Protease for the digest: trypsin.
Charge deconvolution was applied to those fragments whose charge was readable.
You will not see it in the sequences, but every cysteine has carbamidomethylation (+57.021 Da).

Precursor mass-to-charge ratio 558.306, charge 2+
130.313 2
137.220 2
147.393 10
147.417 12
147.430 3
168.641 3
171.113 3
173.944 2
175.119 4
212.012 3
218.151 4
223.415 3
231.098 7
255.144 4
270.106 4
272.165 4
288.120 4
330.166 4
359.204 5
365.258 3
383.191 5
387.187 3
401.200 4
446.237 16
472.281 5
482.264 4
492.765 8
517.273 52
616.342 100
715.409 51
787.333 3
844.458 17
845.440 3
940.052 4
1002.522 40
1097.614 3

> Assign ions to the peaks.
175.119 → y1 +R
359.204 → y3 +SP
446.237 → y4 +S
517.273 → y5 +A
616.342 → y6 +V
715.409 → y7 +V
1002.522 → y10 +GTE
171.113 → b2 +IG
401.200 → b4 +TE
255.144 → y2-17
383.191 → b4-18
482.264 → b5-18
231.098 → int TE
270.106 → int GTE-18
288.120 → int GTE
330.166 → int TEV
387.187 → int GTEV

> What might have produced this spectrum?
IGTEVVASSPR
ID confidence: almost certain, 99%

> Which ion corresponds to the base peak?
The ion y6 gives the peak at m/z 616.342; it corresponds to the last 6 residues (VASSPR), charge 1+.